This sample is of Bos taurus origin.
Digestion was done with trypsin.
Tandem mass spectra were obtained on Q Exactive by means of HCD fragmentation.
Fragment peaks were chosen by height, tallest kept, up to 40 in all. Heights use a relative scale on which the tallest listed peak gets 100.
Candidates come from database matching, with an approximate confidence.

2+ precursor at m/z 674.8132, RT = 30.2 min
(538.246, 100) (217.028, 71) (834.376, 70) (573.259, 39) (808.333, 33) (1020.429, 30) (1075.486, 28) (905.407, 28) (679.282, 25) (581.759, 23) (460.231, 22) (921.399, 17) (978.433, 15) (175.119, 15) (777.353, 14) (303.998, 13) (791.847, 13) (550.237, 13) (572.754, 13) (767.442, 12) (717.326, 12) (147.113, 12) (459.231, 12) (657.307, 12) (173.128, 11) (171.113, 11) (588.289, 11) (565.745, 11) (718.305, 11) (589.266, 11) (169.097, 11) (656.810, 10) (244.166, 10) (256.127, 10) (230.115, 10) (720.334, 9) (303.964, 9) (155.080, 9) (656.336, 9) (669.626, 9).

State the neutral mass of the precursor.
1347.612 Da, which is the difference m/z − 1.00728 multiplied by 2.

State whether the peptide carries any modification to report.
Yes, the peptide is modified: carbamidomethylation on C11.

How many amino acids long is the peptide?
13 residues in total.

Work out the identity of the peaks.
{"y1": 175.119, "y5": 550.237, "y6": 679.282, "y7": 808.333, "y8": 921.399, "y9": 978.433, "y10": 1075.486, "y10++": 538.246, "y11++": 581.759, "y11-H2O++": 572.754, "b2-H2O": 169.097, "b3-H2O": 256.127, "int(PG)": 155.080, "int(GL)": 171.113}

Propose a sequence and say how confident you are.
VSSPGLEEAGC(cam)SR - 99%
Probably mixed in: DSQDAGGFGPEDR/2 at m/z 675.78, with y5 573.259, y6 720.334, y7 777.353, y8 834.376, y9 905.407